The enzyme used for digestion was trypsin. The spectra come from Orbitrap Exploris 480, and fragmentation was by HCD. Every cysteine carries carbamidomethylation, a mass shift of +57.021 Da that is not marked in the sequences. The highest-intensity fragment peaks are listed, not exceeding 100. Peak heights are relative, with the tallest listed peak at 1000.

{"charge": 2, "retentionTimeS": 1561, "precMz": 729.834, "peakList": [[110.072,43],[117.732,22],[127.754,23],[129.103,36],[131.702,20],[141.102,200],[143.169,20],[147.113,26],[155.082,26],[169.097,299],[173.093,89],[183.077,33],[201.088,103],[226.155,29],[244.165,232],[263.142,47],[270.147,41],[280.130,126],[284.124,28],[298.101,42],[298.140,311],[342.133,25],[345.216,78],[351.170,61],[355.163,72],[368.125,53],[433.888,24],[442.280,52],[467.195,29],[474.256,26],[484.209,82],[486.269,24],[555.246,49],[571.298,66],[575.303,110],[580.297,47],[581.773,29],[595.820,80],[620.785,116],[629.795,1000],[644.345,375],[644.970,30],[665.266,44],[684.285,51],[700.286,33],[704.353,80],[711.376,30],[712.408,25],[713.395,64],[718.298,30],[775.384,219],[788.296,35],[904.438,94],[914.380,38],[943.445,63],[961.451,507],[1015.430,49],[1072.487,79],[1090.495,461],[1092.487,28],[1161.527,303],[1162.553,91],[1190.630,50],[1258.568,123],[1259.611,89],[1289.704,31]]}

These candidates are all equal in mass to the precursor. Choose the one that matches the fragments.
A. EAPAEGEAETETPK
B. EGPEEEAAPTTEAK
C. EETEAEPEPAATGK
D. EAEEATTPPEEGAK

A, EAPAEGEAETETPK. A count of matched b and y ions gives 17 for A, 2 for B, 1 for C and 4 for D.

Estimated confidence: 99%
Peak identities:
629.795 y12++
961.451 y9
1090.495 y10
298.140 b3
1161.527 y11
169.097 internal-AP
244.165 y2
775.384 y7
141.102 internal-AP-CO
280.130 b3-H2O
1258.568 y12
620.785 y12-H2O++
575.303 y5
201.088 b2
904.438 y8
173.093 a2
704.353 y6
1072.487 y10-H2O
345.216 y3
355.163 internal-PAEG
943.445 y9-H2O
351.170 b4-H2O
684.285 b7
555.246 b6
270.147 a3
129.103 y1-H2O
183.077 b2-H2O
226.155 y2-H2O
474.256 y4
147.113 y1